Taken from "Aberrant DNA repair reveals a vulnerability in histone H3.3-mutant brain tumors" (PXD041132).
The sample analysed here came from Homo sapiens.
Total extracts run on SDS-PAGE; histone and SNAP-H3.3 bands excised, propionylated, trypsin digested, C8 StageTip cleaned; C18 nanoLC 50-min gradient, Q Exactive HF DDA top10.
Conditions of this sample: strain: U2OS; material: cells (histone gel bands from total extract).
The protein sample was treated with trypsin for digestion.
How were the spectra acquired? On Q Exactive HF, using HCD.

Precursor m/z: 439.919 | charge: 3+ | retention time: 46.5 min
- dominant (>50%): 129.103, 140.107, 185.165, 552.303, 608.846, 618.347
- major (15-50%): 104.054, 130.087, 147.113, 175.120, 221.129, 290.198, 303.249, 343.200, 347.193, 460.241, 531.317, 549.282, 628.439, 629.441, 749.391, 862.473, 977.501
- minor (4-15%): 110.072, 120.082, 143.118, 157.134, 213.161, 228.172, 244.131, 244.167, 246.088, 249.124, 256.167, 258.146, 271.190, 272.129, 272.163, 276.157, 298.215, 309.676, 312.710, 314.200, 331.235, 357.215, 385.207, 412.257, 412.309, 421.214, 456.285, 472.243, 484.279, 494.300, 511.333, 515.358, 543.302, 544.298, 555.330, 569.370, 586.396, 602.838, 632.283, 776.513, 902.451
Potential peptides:
1. IVKDLMSK(prop)AEK (90%)
Molecular formula: C58H104N14O18S
Calculated monoisotopic mass: 1316.7374 Da
Intensity explained: 48%
Backbone bonds with an ion: 10 of 10
From protein: Phosphoglycerate kinase 1 (PGK1, P00558)
Stretches of unproven order: none
Peak identities:
y1 147.113
y2 276.157
y3 347.193
y4 531.317
y5 618.347
y5 2+ 309.676
y6 749.391
y7 862.473
y8 977.501
y10 2+ 602.838
b2 213.161
b4 456.285
b5 569.370
y1-H2O 129.103
y1-NH3 130.087
y2-H2O 258.146
y9-H2O 2+ 544.298
a2 185.165
VKD internal 343.200
KDL internal 357.215
K(prop)AE internal 385.207
SK(prop)AE internal 472.243
immonium M 104.054